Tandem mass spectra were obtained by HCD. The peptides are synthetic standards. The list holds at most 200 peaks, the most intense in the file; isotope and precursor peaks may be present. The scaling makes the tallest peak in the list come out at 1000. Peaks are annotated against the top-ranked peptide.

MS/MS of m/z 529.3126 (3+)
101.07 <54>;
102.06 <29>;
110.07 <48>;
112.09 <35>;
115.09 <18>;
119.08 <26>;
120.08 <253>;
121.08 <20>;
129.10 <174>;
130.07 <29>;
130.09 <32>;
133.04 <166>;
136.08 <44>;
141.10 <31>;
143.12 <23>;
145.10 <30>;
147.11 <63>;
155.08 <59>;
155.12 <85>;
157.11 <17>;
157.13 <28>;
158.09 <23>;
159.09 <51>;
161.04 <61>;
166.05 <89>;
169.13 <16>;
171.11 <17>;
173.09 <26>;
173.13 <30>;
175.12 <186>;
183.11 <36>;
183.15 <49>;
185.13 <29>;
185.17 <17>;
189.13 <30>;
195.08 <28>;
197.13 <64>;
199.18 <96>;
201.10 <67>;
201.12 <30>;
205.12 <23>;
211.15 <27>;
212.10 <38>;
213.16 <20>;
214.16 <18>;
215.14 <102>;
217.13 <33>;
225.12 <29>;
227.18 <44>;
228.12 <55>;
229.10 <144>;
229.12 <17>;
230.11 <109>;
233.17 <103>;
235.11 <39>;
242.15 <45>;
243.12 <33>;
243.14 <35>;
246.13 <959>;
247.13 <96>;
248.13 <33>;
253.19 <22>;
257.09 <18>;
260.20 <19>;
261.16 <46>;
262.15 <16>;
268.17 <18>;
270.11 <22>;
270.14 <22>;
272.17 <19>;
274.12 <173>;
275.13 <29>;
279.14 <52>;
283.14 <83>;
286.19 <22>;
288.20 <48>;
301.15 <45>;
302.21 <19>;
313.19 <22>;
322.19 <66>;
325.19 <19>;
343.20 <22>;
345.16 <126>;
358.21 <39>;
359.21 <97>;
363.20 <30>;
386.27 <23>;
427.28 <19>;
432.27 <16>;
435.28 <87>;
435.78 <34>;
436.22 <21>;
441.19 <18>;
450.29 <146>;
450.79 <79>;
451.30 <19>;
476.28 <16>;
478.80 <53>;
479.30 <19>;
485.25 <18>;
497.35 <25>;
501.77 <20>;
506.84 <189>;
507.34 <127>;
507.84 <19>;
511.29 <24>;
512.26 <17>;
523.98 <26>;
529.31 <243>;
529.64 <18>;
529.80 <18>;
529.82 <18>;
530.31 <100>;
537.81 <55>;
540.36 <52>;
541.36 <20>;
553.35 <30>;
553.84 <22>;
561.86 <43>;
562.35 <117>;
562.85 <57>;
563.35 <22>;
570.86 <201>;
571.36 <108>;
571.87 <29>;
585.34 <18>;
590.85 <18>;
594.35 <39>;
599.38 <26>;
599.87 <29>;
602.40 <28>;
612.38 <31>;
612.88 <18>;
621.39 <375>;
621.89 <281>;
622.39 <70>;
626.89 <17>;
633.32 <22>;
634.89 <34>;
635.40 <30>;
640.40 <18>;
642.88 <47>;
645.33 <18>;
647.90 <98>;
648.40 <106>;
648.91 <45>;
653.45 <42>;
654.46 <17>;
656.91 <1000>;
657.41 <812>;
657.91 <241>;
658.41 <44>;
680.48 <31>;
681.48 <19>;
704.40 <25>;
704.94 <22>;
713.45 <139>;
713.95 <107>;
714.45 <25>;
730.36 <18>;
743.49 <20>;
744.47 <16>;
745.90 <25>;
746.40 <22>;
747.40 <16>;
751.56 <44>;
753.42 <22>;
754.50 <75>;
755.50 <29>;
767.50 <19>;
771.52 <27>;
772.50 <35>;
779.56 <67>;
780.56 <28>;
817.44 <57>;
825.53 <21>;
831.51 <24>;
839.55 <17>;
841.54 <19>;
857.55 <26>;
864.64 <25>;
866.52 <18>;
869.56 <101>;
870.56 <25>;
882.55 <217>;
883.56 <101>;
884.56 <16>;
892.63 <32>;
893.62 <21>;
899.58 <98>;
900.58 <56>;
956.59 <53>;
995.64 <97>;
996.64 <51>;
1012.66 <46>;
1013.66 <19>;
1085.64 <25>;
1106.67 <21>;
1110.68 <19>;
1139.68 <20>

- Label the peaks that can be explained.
  175.12 y1 +R, 288.20 y2 +L, 771.52 y6, 386.27 y6^2, 899.58 y8 +GA, 450.29 y8^2, 1012.66 y9 +L, 506.84 y9^2, 570.86 y10^2 +Q, 621.39 y11^2 +T, 656.91 y12^2 +A, 713.45 y13^2 +L, 274.12 b2 +C[Carbamidomethyl]L, 345.16 b3 +A, 157.11 y1-H2O, 158.09 y1-NH3, 427.28 y3-NH3, 540.36 y4-NH3, 653.45 y5-NH3, 754.50 y6-NH3, 825.53 y7-NH3, 882.55 y8-NH3, 995.64 y9-NH3, 561.86 y10-H2O^2, 562.35 y10-NH3^2, 612.38 y11-H2O^2, 647.90 y12-H2O^2, 704.94 y13-NH3^2, 133.04 a1, 246.13 a2, 143.12 internal LG-CO, 145.10 internal AT-CO, 155.08 internal AT-H2O, 157.13 internal LA-CO, 171.11 internal LG, 173.09 internal AT, 185.13 internal LA, 197.13 internal TL-H2O, 199.18 internal LL-CO, 212.10 internal TQ-H2O, 214.16 internal QL-CO, 215.14 internal TL, 227.18 internal LL, 230.11 internal TQ, 242.15 internal QL, 283.14 internal ATQ-H2O, 301.15 internal ATQ, 325.19 internal TQL-H2O, 343.20 internal TQL, 101.07 immonium Q, 112.09 immonium R-NH3, 247.13 a2 iso1, 275.13 b2 iso1, 450.79 y8^2 iso1, 451.30 y8^2 iso2, 507.34 y9^2 iso1, 507.84 y9^2 iso2, 562.85 y10-NH3^2 iso1, 571.36 y10^2 iso1, 571.87 y10^2 iso2, 612.88 y11-H2O^2 iso1, 621.89 y11^2 iso1, 622.39 y11^2 iso2, 648.40 y12-H2O^2 iso1, 648.91 y12-H2O^2 iso2, 654.46 y5-NH3 iso1, 657.41 y12^2 iso1, 657.91 y12^2 iso2, 658.41 y12^2 iso3, 713.95 y13^2 iso1, 714.45 y13^2 iso2, 755.50 y6-NH3 iso1, 883.56 y8-NH3 iso1, 884.56 y8-NH3 iso2, 900.58 y8 iso1, 996.64 y9-NH3 iso1, 1013.66 y9 iso1

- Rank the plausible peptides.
  C[Carbamidomethyl]LATQLGATLLRLR, probability 99%

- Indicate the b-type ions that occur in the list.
  b2 and b3.